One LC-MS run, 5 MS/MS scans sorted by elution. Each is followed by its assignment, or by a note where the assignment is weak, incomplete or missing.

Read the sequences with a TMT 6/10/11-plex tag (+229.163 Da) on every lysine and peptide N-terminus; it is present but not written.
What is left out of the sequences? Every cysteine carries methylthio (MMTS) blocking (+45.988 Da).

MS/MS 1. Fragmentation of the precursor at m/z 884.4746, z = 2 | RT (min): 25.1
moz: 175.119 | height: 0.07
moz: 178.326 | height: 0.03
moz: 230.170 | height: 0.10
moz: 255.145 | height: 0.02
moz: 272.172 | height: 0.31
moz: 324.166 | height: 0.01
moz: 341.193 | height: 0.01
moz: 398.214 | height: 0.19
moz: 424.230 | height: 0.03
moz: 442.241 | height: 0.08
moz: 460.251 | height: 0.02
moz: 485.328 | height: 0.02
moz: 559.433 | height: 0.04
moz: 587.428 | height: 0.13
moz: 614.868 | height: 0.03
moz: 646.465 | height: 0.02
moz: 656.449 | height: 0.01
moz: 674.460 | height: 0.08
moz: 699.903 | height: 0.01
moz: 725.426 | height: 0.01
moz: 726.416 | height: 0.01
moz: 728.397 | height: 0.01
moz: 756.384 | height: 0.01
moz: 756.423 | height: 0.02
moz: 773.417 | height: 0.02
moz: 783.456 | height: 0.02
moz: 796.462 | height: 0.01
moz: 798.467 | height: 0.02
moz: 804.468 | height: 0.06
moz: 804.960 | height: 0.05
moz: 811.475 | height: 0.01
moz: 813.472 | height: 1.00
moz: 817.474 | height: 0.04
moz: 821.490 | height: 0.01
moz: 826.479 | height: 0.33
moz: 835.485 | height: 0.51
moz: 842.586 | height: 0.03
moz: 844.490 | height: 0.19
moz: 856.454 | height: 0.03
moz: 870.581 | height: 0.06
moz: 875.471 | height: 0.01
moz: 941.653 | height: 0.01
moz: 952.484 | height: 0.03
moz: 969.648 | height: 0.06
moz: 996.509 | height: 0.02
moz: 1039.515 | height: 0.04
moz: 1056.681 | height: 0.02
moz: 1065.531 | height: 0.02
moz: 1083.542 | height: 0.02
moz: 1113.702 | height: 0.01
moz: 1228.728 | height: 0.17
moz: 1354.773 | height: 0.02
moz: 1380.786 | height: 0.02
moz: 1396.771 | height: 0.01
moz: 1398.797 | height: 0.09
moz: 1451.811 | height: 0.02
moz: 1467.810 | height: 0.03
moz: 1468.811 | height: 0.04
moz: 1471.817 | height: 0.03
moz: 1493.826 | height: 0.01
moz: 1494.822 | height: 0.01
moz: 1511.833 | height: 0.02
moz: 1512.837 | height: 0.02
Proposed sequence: KSPVVSGDTS(+79.97)PR
ID confidence: confident, 98%
Precursor mass error: +0.7 ppm; Explained intensity: 44%
Explained peaks:
moz: 175.119 | height: 0.07 | annotation: y(1)
moz: 178.326 | height: 0.03 | annotation: unknown
moz: 230.170 | height: 0.10 | annotation: intact tag
moz: 255.145 | height: 0.02 | annotation: y(2)-NH3
moz: 272.172 | height: 0.31 | annotation: y(2)
moz: 324.166 | height: 0.01 | annotation: unknown
moz: 341.193 | height: 0.01 | annotation: y(3)-H3PO4
moz: 398.214 | height: 0.19 | annotation: unknown
moz: 424.230 | height: 0.03 | annotation: unknown
moz: 442.241 | height: 0.08 | annotation: y(4)-H3PO4
moz: 460.251 | height: 0.02 | annotation: unknown
moz: 485.328 | height: 0.02 | annotation: unknown
moz: 559.433 | height: 0.04 | annotation: a(1)
moz: 587.428 | height: 0.13 | annotation: b(1)
moz: 614.868 | height: 0.03 | annotation: b(8)^2+
moz: 646.465 | height: 0.02 | annotation: a(2)
moz: 656.449 | height: 0.01 | annotation: b(2)-H2O
moz: 674.460 | height: 0.08 | annotation: b(2)
moz: 699.903 | height: 0.01 | annotation: b(10)-H3PO4^2+
moz: 725.426 | height: 0.01 | annotation: unknown
moz: 726.416 | height: 0.01 | annotation: unknown
moz: 728.397 | height: 0.01 | annotation: unknown
moz: 756.384 | height: 0.01 | annotation: unknown
moz: 756.423 | height: 0.02 | annotation: unknown
moz: 773.417 | height: 0.02 | annotation: unknown
moz: 783.456 | height: 0.02 | annotation: unknown
moz: 796.462 | height: 0.01 | annotation: unknown
moz: 798.467 | height: 0.02 | annotation: unknown
moz: 804.468 | height: 0.06 | annotation: unknown
moz: 804.960 | height: 0.05 | annotation: unknown
moz: 811.475 | height: 0.01 | annotation: unknown
moz: 813.472 | height: 1.00 | annotation: unknown
moz: 817.474 | height: 0.04 | annotation: unknown
moz: 821.490 | height: 0.01 | annotation: unknown
moz: 826.479 | height: 0.33 | annotation: unknown
moz: 835.485 | height: 0.51 | annotation: prec-H3PO4^2+
moz: 842.586 | height: 0.03 | annotation: a(4)
moz: 844.490 | height: 0.19 | annotation: unknown
moz: 856.454 | height: 0.03 | annotation: unknown
moz: 870.581 | height: 0.06 | annotation: b(4)
moz: 875.471 | height: 0.01 | annotation: prec-H2O^2+
moz: 941.653 | height: 0.01 | annotation: a(5)
moz: 952.484 | height: 0.03 | annotation: unknown
moz: 969.648 | height: 0.06 | annotation: b(5)
moz: 996.509 | height: 0.02 | annotation: y(10)-H3PO4
moz: 1039.515 | height: 0.04 | annotation: unknown
moz: 1056.681 | height: 0.02 | annotation: b(6)
moz: 1065.531 | height: 0.02 | annotation: unknown
moz: 1083.542 | height: 0.02 | annotation: y(11)-H3PO4
moz: 1113.702 | height: 0.01 | annotation: b(7)
moz: 1228.728 | height: 0.17 | annotation: b(8)
moz: 1354.773 | height: 0.02 | annotation: unknown
moz: 1380.786 | height: 0.02 | annotation: unknown
moz: 1396.771 | height: 0.01 | annotation: unknown
moz: 1398.797 | height: 0.09 | annotation: b(10)-H3PO4
moz: 1451.811 | height: 0.02 | annotation: unknown
moz: 1467.810 | height: 0.03 | annotation: unknown
moz: 1468.811 | height: 0.04 | annotation: unknown
moz: 1471.817 | height: 0.03 | annotation: unknown
moz: 1493.826 | height: 0.01 | annotation: unknown
moz: 1494.822 | height: 0.01 | annotation: unknown
moz: 1511.833 | height: 0.02 | annotation: unknown
moz: 1512.837 | height: 0.02 | annotation: unknown

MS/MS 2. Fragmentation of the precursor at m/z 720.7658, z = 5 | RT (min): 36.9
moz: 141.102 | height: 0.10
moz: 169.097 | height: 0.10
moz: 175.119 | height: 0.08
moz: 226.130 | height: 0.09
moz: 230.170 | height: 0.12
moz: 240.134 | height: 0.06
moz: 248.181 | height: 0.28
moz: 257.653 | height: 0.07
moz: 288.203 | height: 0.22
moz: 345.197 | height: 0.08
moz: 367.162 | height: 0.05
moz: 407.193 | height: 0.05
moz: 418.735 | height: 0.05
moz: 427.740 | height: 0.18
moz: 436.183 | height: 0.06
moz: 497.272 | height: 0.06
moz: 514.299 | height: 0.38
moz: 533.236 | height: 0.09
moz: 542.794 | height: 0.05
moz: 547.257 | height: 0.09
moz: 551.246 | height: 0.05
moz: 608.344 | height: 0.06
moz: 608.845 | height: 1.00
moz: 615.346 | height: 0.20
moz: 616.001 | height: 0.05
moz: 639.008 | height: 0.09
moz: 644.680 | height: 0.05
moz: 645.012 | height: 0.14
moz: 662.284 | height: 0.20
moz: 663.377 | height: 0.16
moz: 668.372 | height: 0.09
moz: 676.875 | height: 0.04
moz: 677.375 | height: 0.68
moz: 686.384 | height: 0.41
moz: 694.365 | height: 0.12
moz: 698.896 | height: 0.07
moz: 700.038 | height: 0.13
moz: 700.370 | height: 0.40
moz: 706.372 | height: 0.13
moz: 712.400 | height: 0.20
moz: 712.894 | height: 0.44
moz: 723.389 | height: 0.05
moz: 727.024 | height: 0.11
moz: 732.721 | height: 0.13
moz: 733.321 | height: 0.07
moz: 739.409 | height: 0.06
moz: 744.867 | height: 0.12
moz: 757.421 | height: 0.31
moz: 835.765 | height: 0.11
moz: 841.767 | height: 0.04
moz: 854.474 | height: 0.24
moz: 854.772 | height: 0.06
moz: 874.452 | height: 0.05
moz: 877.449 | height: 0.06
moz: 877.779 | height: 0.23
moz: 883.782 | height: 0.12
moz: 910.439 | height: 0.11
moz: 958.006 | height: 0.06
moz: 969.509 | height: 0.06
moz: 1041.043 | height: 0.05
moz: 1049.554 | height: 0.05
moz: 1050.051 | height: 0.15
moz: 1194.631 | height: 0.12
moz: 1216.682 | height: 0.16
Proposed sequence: N(+0.98)S(+79.97)DNAPEKGNKSPSPPPDGSPAATPEIR with an M+1 precursor
ID confidence: leaning, 70%
Competing matches: NSDNAPEKGNKSPSPPPDGS(+79.97)PAATPEIR with an M+2 precursor (doubtful, 10%); other (doubtful, 20%)
Explained peaks (best match):
moz: 141.102 | height: 0.10 | annotation: unknown
moz: 169.097 | height: 0.10 | annotation: unknown
moz: 175.119 | height: 0.08 | annotation: y(1)
moz: 226.130 | height: 0.09 | annotation: unknown
moz: 230.170 | height: 0.12 | annotation: intact tag
moz: 240.134 | height: 0.06 | annotation: internal PAA
moz: 248.181 | height: 0.28 | annotation: unknown
moz: 257.653 | height: 0.07 | annotation: y(4)^2+
moz: 288.203 | height: 0.22 | annotation: y(2)
moz: 345.197 | height: 0.08 | annotation: b(1)
moz: 367.162 | height: 0.05 | annotation: internal PPDG
moz: 407.193 | height: 0.05 | annotation: internal PPPD
moz: 418.735 | height: 0.05 | annotation: y(8)-H2O^2+
moz: 427.740 | height: 0.18 | annotation: y(8)^2+
moz: 436.183 | height: 0.06 | annotation: unknown
moz: 497.272 | height: 0.06 | annotation: y(4)-NH3
moz: 514.299 | height: 0.38 | annotation: y(4)
moz: 533.236 | height: 0.09 | annotation: unknown
moz: 542.794 | height: 0.05 | annotation: unknown
moz: 547.257 | height: 0.09 | annotation: unknown
moz: 551.246 | height: 0.05 | annotation: internal PPPDGS
moz: 608.344 | height: 0.06 | annotation: unknown
moz: 608.845 | height: 1.00 | annotation: unknown
moz: 615.346 | height: 0.20 | annotation: y(5)
moz: 616.001 | height: 0.05 | annotation: unknown
moz: 639.008 | height: 0.09 | annotation: unknown
moz: 644.680 | height: 0.05 | annotation: unknown
moz: 645.012 | height: 0.14 | annotation: unknown
moz: 662.284 | height: 0.20 | annotation: unknown
moz: 663.377 | height: 0.16 | annotation: unknown
moz: 668.372 | height: 0.09 | annotation: y(6)-H2O
moz: 676.875 | height: 0.04 | annotation: unknown
moz: 677.375 | height: 0.68 | annotation: unknown
moz: 686.384 | height: 0.41 | annotation: y(6)
moz: 694.365 | height: 0.12 | annotation: unknown
moz: 698.896 | height: 0.07 | annotation: unknown
moz: 700.038 | height: 0.13 | annotation: unknown
moz: 700.370 | height: 0.40 | annotation: unknown
moz: 706.372 | height: 0.13 | annotation: unknown
moz: 712.400 | height: 0.20 | annotation: unknown
moz: 712.894 | height: 0.44 | annotation: unknown
moz: 723.389 | height: 0.05 | annotation: unknown
moz: 727.024 | height: 0.11 | annotation: unknown
moz: 732.721 | height: 0.13 | annotation: unknown
moz: 733.321 | height: 0.07 | annotation: unknown
moz: 739.409 | height: 0.06 | annotation: y(7)-H2O
moz: 744.867 | height: 0.12 | annotation: unknown
moz: 757.421 | height: 0.31 | annotation: y(7)
moz: 835.765 | height: 0.11 | annotation: unknown
moz: 841.767 | height: 0.04 | annotation: unknown
moz: 854.474 | height: 0.24 | annotation: y(8)
moz: 854.772 | height: 0.06 | annotation: unknown
moz: 874.452 | height: 0.05 | annotation: unknown
moz: 877.449 | height: 0.06 | annotation: unknown
moz: 877.779 | height: 0.23 | annotation: unknown
moz: 883.782 | height: 0.12 | annotation: unknown
moz: 910.439 | height: 0.11 | annotation: unknown
moz: 958.006 | height: 0.06 | annotation: unknown
moz: 969.509 | height: 0.06 | annotation: unknown
moz: 1041.043 | height: 0.05 | annotation: unknown
moz: 1049.554 | height: 0.05 | annotation: unknown
moz: 1050.051 | height: 0.15 | annotation: unknown
moz: 1194.631 | height: 0.12 | annotation: unknown
moz: 1216.682 | height: 0.16 | annotation: unknown

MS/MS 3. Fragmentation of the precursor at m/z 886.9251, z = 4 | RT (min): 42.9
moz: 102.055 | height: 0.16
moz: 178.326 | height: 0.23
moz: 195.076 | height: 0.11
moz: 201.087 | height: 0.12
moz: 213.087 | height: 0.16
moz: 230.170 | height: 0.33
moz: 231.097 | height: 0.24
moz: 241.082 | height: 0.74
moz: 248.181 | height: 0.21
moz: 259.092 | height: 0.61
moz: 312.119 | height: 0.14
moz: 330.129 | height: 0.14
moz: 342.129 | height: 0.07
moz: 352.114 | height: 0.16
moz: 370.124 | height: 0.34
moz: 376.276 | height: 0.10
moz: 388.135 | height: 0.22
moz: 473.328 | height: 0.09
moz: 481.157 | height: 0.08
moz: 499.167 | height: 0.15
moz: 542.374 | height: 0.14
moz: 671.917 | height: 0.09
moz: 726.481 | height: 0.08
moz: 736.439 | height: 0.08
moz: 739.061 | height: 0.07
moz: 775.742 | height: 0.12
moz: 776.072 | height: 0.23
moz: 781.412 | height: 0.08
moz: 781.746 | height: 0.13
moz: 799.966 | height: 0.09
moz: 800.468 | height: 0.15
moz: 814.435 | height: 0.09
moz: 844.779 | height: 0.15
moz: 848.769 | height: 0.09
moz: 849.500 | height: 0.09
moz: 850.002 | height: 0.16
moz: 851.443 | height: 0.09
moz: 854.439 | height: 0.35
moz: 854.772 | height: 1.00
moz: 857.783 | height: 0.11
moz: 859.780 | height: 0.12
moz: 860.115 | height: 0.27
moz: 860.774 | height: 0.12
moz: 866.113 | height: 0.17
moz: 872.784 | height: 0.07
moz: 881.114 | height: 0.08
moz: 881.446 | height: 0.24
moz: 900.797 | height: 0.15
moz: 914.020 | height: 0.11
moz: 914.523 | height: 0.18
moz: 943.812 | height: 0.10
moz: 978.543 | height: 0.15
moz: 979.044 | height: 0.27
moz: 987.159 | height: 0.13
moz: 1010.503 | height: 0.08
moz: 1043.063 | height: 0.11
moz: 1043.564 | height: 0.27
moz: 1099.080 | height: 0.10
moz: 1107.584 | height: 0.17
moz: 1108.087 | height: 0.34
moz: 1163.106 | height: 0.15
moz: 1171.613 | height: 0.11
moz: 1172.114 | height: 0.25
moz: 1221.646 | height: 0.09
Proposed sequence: MS(+79.97)DEETEQVEEEAQEEEEKPRPK with an M+1 precursor
ID confidence: tentative, 40%
Competing matches: MSDEET(+79.97)EQVEEEAQEEEEKPRPK with an M+1 precursor (doubtful, 15%); other (tentative, 45%)
Positional isomers that this scan does not fully resolve.
Explained peaks (best match):
moz: 102.055 | height: 0.16 | annotation: E immonium
moz: 178.326 | height: 0.23 | annotation: unknown
moz: 195.076 | height: 0.11 | annotation: unknown
moz: 201.087 | height: 0.12 | annotation: unknown
moz: 213.087 | height: 0.16 | annotation: unknown
moz: 230.170 | height: 0.33 | annotation: intact tag
moz: 231.097 | height: 0.24 | annotation: unknown
moz: 241.082 | height: 0.74 | annotation: unknown
moz: 248.181 | height: 0.21 | annotation: unknown
moz: 259.092 | height: 0.61 | annotation: unknown
moz: 312.119 | height: 0.14 | annotation: unknown
moz: 330.129 | height: 0.14 | annotation: unknown
moz: 342.129 | height: 0.07 | annotation: unknown
moz: 352.114 | height: 0.16 | annotation: unknown
moz: 370.124 | height: 0.34 | annotation: unknown
moz: 376.276 | height: 0.10 | annotation: y(1)
moz: 388.135 | height: 0.22 | annotation: unknown
moz: 473.328 | height: 0.09 | annotation: y(2)
moz: 481.157 | height: 0.08 | annotation: unknown
moz: 499.167 | height: 0.15 | annotation: unknown
moz: 542.374 | height: 0.14 | annotation: y(5)^2+
moz: 671.917 | height: 0.09 | annotation: unknown
moz: 726.481 | height: 0.08 | annotation: y(4)
moz: 736.439 | height: 0.08 | annotation: unknown
moz: 739.061 | height: 0.07 | annotation: unknown
moz: 775.742 | height: 0.12 | annotation: unknown
moz: 776.072 | height: 0.23 | annotation: unknown
moz: 781.412 | height: 0.08 | annotation: unknown
moz: 781.746 | height: 0.13 | annotation: unknown
moz: 799.966 | height: 0.09 | annotation: unknown
moz: 800.468 | height: 0.15 | annotation: unknown
moz: 814.435 | height: 0.09 | annotation: unknown
moz: 844.779 | height: 0.15 | annotation: unknown
moz: 848.769 | height: 0.09 | annotation: unknown
moz: 849.500 | height: 0.09 | annotation: unknown
moz: 850.002 | height: 0.16 | annotation: unknown
moz: 851.443 | height: 0.09 | annotation: unknown
moz: 854.439 | height: 0.35 | annotation: unknown
moz: 854.772 | height: 1.00 | annotation: unknown
moz: 857.783 | height: 0.11 | annotation: unknown
moz: 859.780 | height: 0.12 | annotation: unknown
moz: 860.115 | height: 0.27 | annotation: unknown
moz: 860.774 | height: 0.12 | annotation: unknown
moz: 866.113 | height: 0.17 | annotation: unknown
moz: 872.784 | height: 0.07 | annotation: unknown
moz: 881.114 | height: 0.08 | annotation: unknown
moz: 881.446 | height: 0.24 | annotation: unknown
moz: 900.797 | height: 0.15 | annotation: unknown
moz: 914.020 | height: 0.11 | annotation: unknown
moz: 914.523 | height: 0.18 | annotation: unknown
moz: 943.812 | height: 0.10 | annotation: unknown
moz: 978.543 | height: 0.15 | annotation: unknown
moz: 979.044 | height: 0.27 | annotation: unknown
moz: 987.159 | height: 0.13 | annotation: unknown
moz: 1010.503 | height: 0.08 | annotation: unknown
moz: 1043.063 | height: 0.11 | annotation: unknown
moz: 1043.564 | height: 0.27 | annotation: unknown
moz: 1099.080 | height: 0.10 | annotation: unknown
moz: 1107.584 | height: 0.17 | annotation: unknown
moz: 1108.087 | height: 0.34 | annotation: unknown
moz: 1163.106 | height: 0.15 | annotation: unknown
moz: 1171.613 | height: 0.11 | annotation: unknown
moz: 1172.114 | height: 0.25 | annotation: unknown
moz: 1221.646 | height: 0.09 | annotation: unknown

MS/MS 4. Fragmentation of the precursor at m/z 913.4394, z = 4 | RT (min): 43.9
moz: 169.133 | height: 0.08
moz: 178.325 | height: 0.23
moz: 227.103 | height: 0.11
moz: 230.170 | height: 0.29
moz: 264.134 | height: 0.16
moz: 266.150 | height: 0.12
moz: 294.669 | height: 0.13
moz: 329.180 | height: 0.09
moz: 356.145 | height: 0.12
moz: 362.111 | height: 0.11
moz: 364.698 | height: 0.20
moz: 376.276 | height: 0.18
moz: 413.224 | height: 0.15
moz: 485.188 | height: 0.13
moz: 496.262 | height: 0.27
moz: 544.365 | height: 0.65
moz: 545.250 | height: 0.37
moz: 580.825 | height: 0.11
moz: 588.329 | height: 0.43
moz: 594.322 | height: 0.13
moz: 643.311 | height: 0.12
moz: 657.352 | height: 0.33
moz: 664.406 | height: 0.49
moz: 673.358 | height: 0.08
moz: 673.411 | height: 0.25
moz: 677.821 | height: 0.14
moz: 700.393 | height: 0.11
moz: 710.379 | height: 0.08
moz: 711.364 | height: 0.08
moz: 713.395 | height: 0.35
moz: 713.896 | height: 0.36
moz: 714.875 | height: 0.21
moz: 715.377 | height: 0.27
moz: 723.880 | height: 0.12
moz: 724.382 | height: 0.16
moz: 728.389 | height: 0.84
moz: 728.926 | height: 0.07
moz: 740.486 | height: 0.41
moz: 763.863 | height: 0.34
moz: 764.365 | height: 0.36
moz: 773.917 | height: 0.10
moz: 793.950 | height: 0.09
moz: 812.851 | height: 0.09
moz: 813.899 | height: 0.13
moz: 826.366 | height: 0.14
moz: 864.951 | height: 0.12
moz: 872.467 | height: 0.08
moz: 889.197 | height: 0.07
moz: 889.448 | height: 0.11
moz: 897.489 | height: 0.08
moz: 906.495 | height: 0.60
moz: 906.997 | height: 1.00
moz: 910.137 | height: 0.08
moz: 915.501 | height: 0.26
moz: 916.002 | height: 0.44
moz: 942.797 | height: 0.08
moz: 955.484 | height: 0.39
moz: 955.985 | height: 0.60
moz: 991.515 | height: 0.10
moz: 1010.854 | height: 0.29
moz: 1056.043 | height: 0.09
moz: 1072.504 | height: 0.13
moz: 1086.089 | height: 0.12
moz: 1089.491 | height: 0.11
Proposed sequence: RSDS(+79.97)APPS(+79.97)PVSATVPEEEPPAPRS(+79.97)PVPAK
ID confidence: fairly confident, 85%
Competing matches: other (doubtful, 15%)
Precursor mass error: +1.3 ppm; Explained intensity: 63%
Explained peaks:
moz: 169.133 | height: 0.08 | annotation: unknown
moz: 178.325 | height: 0.23 | annotation: unknown
moz: 227.103 | height: 0.11 | annotation: internal PE
moz: 230.170 | height: 0.29 | annotation: intact tag
moz: 264.134 | height: 0.16 | annotation: unknown
moz: 266.150 | height: 0.12 | annotation: internal APP
moz: 294.669 | height: 0.13 | annotation: b(3)^2+
moz: 329.180 | height: 0.09 | annotation: b(4)-H3PO4^2+
moz: 356.145 | height: 0.12 | annotation: internal PEE
moz: 362.111 | height: 0.11 | annotation: internal PPS(+79.97)
moz: 364.698 | height: 0.20 | annotation: b(5)-H3PO4^2+
moz: 376.276 | height: 0.18 | annotation: y(1)
moz: 413.224 | height: 0.15 | annotation: b(6)-H3PO4^2+
moz: 485.188 | height: 0.13 | annotation: internal PEEE
moz: 496.262 | height: 0.27 | annotation: unknown
moz: 544.365 | height: 0.65 | annotation: y(3)
moz: 545.250 | height: 0.37 | annotation: b(8)-H3PO4^2+
moz: 580.825 | height: 0.11 | annotation: y(8)^2+
moz: 588.329 | height: 0.43 | annotation: b(3)
moz: 594.322 | height: 0.13 | annotation: unknown
moz: 643.311 | height: 0.12 | annotation: b(10)-H3PO4^2+
moz: 657.352 | height: 0.33 | annotation: b(4)-H3PO4
moz: 664.406 | height: 0.49 | annotation: y(11)-H3PO4^2+
moz: 673.358 | height: 0.08 | annotation: unknown
moz: 673.411 | height: 0.25 | annotation: unknown
moz: 677.821 | height: 0.14 | annotation: unknown
moz: 700.393 | height: 0.11 | annotation: unknown
moz: 710.379 | height: 0.08 | annotation: unknown
moz: 711.364 | height: 0.08 | annotation: unknown
moz: 713.395 | height: 0.35 | annotation: y(11)^2+
moz: 713.896 | height: 0.36 | annotation: y(11)^2+ M+1
moz: 714.875 | height: 0.21 | annotation: unknown
moz: 715.377 | height: 0.27 | annotation: unknown
moz: 723.880 | height: 0.12 | annotation: unknown
moz: 724.382 | height: 0.16 | annotation: unknown
moz: 728.389 | height: 0.84 | annotation: b(5)-H3PO4
moz: 728.926 | height: 0.07 | annotation: y(12)-H3PO4^2+
moz: 740.486 | height: 0.41 | annotation: y(5)
moz: 763.863 | height: 0.34 | annotation: unknown
moz: 764.365 | height: 0.36 | annotation: unknown
moz: 773.917 | height: 0.10 | annotation: unknown
moz: 793.950 | height: 0.09 | annotation: unknown
moz: 812.851 | height: 0.09 | annotation: b(13)-H2O^2+
moz: 813.899 | height: 0.13 | annotation: unknown
moz: 826.366 | height: 0.14 | annotation: b(5)
moz: 864.951 | height: 0.12 | annotation: unknown
moz: 872.467 | height: 0.08 | annotation: unknown
moz: 889.197 | height: 0.07 | annotation: unknown
moz: 889.448 | height: 0.11 | annotation: unknown
moz: 897.489 | height: 0.08 | annotation: unknown
moz: 906.495 | height: 0.60 | annotation: y(15)-H3PO4^2+
moz: 906.997 | height: 1.00 | annotation: y(15)-H3PO4^2+ M+1
moz: 910.137 | height: 0.08 | annotation: unknown
moz: 915.501 | height: 0.26 | annotation: unknown
moz: 916.002 | height: 0.44 | annotation: unknown
moz: 942.797 | height: 0.08 | annotation: unknown
moz: 955.484 | height: 0.39 | annotation: y(15)^2+
moz: 955.985 | height: 0.60 | annotation: y(15)^2+ M+1
moz: 991.515 | height: 0.10 | annotation: unknown
moz: 1010.854 | height: 0.29 | annotation: unknown
moz: 1056.043 | height: 0.09 | annotation: unknown
moz: 1072.504 | height: 0.13 | annotation: unknown
moz: 1086.089 | height: 0.12 | annotation: unknown
moz: 1089.491 | height: 0.11 | annotation: b(8)-H3PO4

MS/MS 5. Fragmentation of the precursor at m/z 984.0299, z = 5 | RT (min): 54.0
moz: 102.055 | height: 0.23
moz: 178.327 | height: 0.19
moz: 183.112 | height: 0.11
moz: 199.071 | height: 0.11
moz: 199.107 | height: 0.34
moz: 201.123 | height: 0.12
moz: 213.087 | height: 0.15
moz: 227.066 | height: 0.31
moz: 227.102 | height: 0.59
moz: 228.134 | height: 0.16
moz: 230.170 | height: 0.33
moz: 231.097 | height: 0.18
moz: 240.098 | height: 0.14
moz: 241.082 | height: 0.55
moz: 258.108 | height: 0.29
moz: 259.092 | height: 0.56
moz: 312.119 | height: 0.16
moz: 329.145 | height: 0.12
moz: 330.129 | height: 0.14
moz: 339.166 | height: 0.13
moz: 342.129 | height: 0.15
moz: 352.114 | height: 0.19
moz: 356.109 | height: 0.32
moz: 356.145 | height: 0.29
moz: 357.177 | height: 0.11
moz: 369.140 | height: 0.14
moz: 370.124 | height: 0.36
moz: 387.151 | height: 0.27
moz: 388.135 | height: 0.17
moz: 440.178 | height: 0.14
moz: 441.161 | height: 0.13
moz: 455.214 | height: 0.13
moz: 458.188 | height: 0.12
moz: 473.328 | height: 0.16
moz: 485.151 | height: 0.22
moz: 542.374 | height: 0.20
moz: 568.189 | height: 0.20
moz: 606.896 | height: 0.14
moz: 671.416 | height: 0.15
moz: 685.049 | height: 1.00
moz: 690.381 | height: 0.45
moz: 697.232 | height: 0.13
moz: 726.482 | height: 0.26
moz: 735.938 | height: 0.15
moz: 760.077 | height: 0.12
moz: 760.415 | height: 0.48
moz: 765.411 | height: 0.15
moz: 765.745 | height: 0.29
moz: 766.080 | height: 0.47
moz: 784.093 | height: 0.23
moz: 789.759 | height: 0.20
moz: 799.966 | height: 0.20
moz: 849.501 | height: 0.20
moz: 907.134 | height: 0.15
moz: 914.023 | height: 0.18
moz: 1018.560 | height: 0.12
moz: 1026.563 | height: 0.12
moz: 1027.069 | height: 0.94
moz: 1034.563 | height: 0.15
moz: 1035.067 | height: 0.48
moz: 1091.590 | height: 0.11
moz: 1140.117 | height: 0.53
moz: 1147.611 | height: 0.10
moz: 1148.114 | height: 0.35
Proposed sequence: S(+79.97)DEETEQVEEQY(+79.97)EEEEEAQEEEEVQEEEKPRPK with an M+2 precursor
ID confidence: doubtful, 30%
Competing matches: SDEET(+79.97)EQVEEQY(+79.97)EEEEEAQEEEEVQEEEKPRPK with an M+2 precursor (doubtful, 20%); S(+79.97)DEET(+79.97)EQVEEQYEEEEEAQEEEEVQEEEKPRPK with an M+2 precursor (doubtful, 20%); S(+79.97)DEET(+79.97)EQVEEQ(+0.98)YEEEEEAQEEEEVQEEEKPRPK with an M+1 precursor (doubtful, 5%); other (doubtful, 25%)
Explained peaks (best match):
moz: 102.055 | height: 0.23 | annotation: E immonium
moz: 178.327 | height: 0.19 | annotation: unknown
moz: 183.112 | height: 0.11 | annotation: unknown
moz: 199.071 | height: 0.11 | annotation: unknown
moz: 199.107 | height: 0.34 | annotation: unknown
moz: 201.123 | height: 0.12 | annotation: unknown
moz: 213.087 | height: 0.15 | annotation: unknown
moz: 227.066 | height: 0.31 | annotation: unknown
moz: 227.102 | height: 0.59 | annotation: unknown
moz: 228.134 | height: 0.16 | annotation: unknown
moz: 230.170 | height: 0.33 | annotation: intact tag
moz: 231.097 | height: 0.18 | annotation: unknown
moz: 240.098 | height: 0.14 | annotation: unknown
moz: 241.082 | height: 0.55 | annotation: unknown
moz: 258.108 | height: 0.29 | annotation: unknown
moz: 259.092 | height: 0.56 | annotation: unknown
moz: 312.119 | height: 0.16 | annotation: unknown
moz: 329.145 | height: 0.12 | annotation: unknown
moz: 330.129 | height: 0.14 | annotation: unknown
moz: 339.166 | height: 0.13 | annotation: unknown
moz: 342.129 | height: 0.15 | annotation: unknown
moz: 352.114 | height: 0.19 | annotation: unknown
moz: 356.109 | height: 0.32 | annotation: unknown
moz: 356.145 | height: 0.29 | annotation: unknown
moz: 357.177 | height: 0.11 | annotation: unknown
moz: 369.140 | height: 0.14 | annotation: unknown
moz: 370.124 | height: 0.36 | annotation: unknown
moz: 387.151 | height: 0.27 | annotation: unknown
moz: 388.135 | height: 0.17 | annotation: unknown
moz: 440.178 | height: 0.14 | annotation: unknown
moz: 441.161 | height: 0.13 | annotation: unknown
moz: 455.214 | height: 0.13 | annotation: unknown
moz: 458.188 | height: 0.12 | annotation: unknown
moz: 473.328 | height: 0.16 | annotation: y(2)
moz: 485.151 | height: 0.22 | annotation: unknown
moz: 542.374 | height: 0.20 | annotation: y(5)^2+
moz: 568.189 | height: 0.20 | annotation: unknown
moz: 606.896 | height: 0.14 | annotation: y(6)^2+
moz: 671.416 | height: 0.15 | annotation: y(7)^2+
moz: 685.049 | height: 1.00 | annotation: unknown
moz: 690.381 | height: 0.45 | annotation: unknown
moz: 697.232 | height: 0.13 | annotation: unknown
moz: 726.482 | height: 0.26 | annotation: y(4)
moz: 735.938 | height: 0.15 | annotation: y(8)^2+
moz: 760.077 | height: 0.12 | annotation: unknown
moz: 760.415 | height: 0.48 | annotation: unknown
moz: 765.411 | height: 0.15 | annotation: unknown
moz: 765.745 | height: 0.29 | annotation: unknown
moz: 766.080 | height: 0.47 | annotation: unknown
moz: 784.093 | height: 0.23 | annotation: unknown
moz: 789.759 | height: 0.20 | annotation: unknown
moz: 799.966 | height: 0.20 | annotation: y(9)^2+
moz: 849.501 | height: 0.20 | annotation: y(10)^2+
moz: 907.134 | height: 0.15 | annotation: unknown
moz: 914.023 | height: 0.18 | annotation: y(11)^2+
moz: 1018.560 | height: 0.12 | annotation: unknown
moz: 1026.563 | height: 0.12 | annotation: unknown
moz: 1027.069 | height: 0.94 | annotation: unknown
moz: 1034.563 | height: 0.15 | annotation: unknown
moz: 1035.067 | height: 0.48 | annotation: unknown
moz: 1091.590 | height: 0.11 | annotation: unknown
moz: 1140.117 | height: 0.53 | annotation: unknown
moz: 1147.611 | height: 0.10 | annotation: unknown
moz: 1148.114 | height: 0.35 | annotation: unknown

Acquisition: organism=Mus musculus. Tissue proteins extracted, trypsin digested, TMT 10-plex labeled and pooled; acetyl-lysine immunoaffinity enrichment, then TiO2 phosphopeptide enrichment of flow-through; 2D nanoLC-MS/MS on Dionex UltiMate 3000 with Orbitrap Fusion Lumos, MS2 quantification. Peptides were produced with trypsin as the protease. These spectra were measured on Orbitrap Fusion Lumos.